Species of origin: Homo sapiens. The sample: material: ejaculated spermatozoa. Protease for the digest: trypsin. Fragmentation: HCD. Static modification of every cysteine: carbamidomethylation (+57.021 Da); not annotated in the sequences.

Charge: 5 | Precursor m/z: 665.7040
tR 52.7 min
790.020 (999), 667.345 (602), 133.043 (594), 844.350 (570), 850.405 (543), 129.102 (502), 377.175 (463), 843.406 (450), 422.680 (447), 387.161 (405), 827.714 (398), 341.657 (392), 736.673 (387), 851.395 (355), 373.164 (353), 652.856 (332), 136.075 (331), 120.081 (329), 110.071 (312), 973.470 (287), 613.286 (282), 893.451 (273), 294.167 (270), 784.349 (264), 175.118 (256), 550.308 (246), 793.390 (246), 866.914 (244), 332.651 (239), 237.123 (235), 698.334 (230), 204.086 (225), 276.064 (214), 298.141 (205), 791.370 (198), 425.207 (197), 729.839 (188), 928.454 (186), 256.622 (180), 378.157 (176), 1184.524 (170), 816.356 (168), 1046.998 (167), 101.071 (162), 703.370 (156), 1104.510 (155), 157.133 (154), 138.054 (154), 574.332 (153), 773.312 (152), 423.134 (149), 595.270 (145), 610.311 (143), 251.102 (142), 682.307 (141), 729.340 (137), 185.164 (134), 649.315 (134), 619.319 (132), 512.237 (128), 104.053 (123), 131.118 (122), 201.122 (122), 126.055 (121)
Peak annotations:
175.12 → y1 +R
574.33 → y5
703.37 → y6 +E
729.34 → y12++
793.39 → y13++ +K
893.45 → y15++ +SL
973.47 → y16++ +C
649.32 → y16+++
1047.00 → y17++ +F
698.33 → y17+++
1104.51 → y18++ +D
736.67 → y18+++
1184.52 → y19++ +C
790.02 → y19+++
827.71 → y20+++ +L
851.40 → y21+++ +A
294.17 → b2 +RH
425.21 → b3 +M
512.24 → b4 +S
256.62 → b4++
613.29 → b5 +T
773.31 → b6 +C
387.16 → b6++
844.35 → b7 +A
422.68 → b7++
373.16 → b9+++ +LC
595.27 → b5-H2O
298.14 → b5-H2O++
378.16 → b6-H2O++
816.36 → a7
201.12 → SL internal
276.06 → CD internal
423.13 → CDF internal
101.07 → imm. Q
104.05 → imm. M
110.07 → imm. H
120.08 → imm. F
133.04 → imm. C(cam)
729.84 → y12++ 13C
Assignment: RHMSTCALCDFCSLKLEQCHSEASLQR, 99%
PTMs: only the fixed ones; Calculated monoisotopic mass: 3323.4726 Da; Backbone bonds with an ion: 16 of 26; Source protein: Acrosin-binding protein (ACRBP, Q8NEB7); Organism: Homo sapiens; Order not fixed by the main ion series: R1-H2, S13-L14, L16-S21, A23-Q26